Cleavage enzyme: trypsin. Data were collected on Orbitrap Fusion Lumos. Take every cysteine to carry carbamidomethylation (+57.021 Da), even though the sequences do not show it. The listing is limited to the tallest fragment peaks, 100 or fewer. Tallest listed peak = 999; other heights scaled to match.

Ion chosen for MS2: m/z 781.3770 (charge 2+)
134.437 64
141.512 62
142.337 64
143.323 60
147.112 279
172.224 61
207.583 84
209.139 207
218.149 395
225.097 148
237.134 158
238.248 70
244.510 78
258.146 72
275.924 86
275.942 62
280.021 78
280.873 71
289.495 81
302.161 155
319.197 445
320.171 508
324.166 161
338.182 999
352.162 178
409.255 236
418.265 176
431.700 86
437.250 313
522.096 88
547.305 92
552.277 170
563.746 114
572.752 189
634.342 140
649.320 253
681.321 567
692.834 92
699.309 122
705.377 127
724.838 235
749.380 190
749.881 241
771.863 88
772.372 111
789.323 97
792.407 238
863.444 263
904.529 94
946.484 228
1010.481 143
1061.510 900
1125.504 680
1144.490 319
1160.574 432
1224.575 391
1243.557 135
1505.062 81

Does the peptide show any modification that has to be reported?
Yes. What should be reported: oxidation on M6.

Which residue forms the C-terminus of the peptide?
It is lysine (K).

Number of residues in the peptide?
15 amino acid residues.

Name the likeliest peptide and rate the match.
LSHVDM(ox)ASASEVTAK
Estimated confidence: 0.99

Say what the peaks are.
  147.112 y1+
  209.139 internal HV-CO
  218.149 y2+
  225.097 internal SH
  237.134 internal HV
  319.197 y3+
  320.171 b3-H2O+
  324.166 internal SHV
  338.182 b3+
  352.162 internal HVD
  409.255 a4+
  418.265 y4+
  437.250 b4+
  547.305 y5+
  552.277 b5+
  563.746 b11-H2O++
  572.752 b11++
  634.342 y6+
  649.320 y13-CH4SO++
  681.321 y13++
  692.834 y14-CH4SO++
  699.309 b6+
  705.377 y7+
  724.838 y14++
  749.380 parent-CH4SO++
  749.881 parent-CH4SO++ 13C
  772.372 parent-H2O++
  792.407 y8+
  863.444 y9+
  946.484 y10-CH4SO+
  1010.481 y10+
  1061.510 y11-CH4SO+
  1125.504 y11+
  1144.490 b11+
  1160.574 y12-CH4SO+
  1224.575 y12+
  1243.557 b12+